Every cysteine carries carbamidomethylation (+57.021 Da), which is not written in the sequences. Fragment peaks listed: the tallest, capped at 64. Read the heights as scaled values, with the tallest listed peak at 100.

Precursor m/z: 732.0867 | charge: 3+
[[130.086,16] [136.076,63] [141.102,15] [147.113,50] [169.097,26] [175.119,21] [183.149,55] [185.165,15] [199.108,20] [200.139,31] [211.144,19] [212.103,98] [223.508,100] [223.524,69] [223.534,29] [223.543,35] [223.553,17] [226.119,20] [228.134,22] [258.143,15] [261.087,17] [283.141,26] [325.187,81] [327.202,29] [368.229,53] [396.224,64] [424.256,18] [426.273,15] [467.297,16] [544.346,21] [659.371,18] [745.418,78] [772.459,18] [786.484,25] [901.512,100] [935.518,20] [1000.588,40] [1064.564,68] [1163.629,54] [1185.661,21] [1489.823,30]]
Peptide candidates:
  APNIVPLPTKVEYLDGINIK [almost certain]
Modifications: none
Formula: C102H168N24O29
Calculated monoisotopic mass: 2193.2409 Da
Precursor error: -1.2 ppm
Explained intensity: 49%
Bond coverage: 11 of 19
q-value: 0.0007
Protein: E3 ubiquitin-protein ligase HERC4 (KK1_016403, A0A151T4C7)
Residues: 152-171
Protein's organism: Cajanus cajan
Precursor neutral mass: 2193.238 Da
Residues whose order the peaks leave open: A1-P2, V5-L7, P8-K10, G16-I19
Annotation:
PNI internal	325.187
y13++	745.418
y9	1064.564
b4	396.224
imm(Y)	136.076
y10	1163.629
a4	368.229
y1	147.113
y13	1489.823
NIV internal	327.202
b3	283.141
b2	169.097
y5	544.346
y8	935.518
y6	659.371
PNIV internal	424.256
y7	772.459
y1-NH3	130.086
PTKV internal	426.273
a2	141.102

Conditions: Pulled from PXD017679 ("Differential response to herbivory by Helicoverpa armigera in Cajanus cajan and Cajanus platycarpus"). Material from Cajanus cajan was analysed. enzyme=trypsin. The instrument in this experiment was Q Exactive HF.